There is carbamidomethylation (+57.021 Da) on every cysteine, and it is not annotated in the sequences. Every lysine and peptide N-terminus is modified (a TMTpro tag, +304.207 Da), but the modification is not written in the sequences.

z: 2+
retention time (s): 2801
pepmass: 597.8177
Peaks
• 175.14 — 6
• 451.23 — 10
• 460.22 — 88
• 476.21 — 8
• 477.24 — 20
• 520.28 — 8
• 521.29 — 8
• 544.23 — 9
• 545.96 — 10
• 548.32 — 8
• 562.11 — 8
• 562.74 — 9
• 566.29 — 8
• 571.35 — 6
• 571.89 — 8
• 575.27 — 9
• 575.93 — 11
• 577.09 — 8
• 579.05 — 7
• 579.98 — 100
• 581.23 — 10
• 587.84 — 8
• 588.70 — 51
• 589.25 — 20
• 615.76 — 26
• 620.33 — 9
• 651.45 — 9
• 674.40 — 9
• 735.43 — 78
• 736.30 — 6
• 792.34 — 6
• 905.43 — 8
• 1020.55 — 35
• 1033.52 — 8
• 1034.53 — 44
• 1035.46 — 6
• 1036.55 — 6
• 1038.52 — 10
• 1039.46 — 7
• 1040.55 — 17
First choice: SEVDGLDR
Estimated probability: 0.99
Elemental formula: C43[13C]7H84N12[15N]2O19
Precursor mass error: -0.4 ppm
Bond coverage: 6 of 7
Neutral mass: 1193.621 Da
Peaks accounted for: y1 175.14, y4 460.22, b2 521.29, y5 575.27, prec-18(2+) 588.70, b3 620.33, y6 674.40, b4 735.43, b4 isotope 736.30, b5 792.34, b6 905.43, b7 1020.55

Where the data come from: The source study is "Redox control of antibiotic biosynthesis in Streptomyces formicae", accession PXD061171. Organism: Streptomyces formicae. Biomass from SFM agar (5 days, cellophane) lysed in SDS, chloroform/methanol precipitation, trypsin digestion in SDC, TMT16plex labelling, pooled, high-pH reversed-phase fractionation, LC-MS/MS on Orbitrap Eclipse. Sample details: material: whole-cell biomass; medium: SFM agar; time: 5 days growth. Proteins were subjected to digestion with trypsin. For these measurements the instrument was Orbitrap Eclipse and fragmentation was done by CID. Fragment m/z values are accurate only to about 0.5.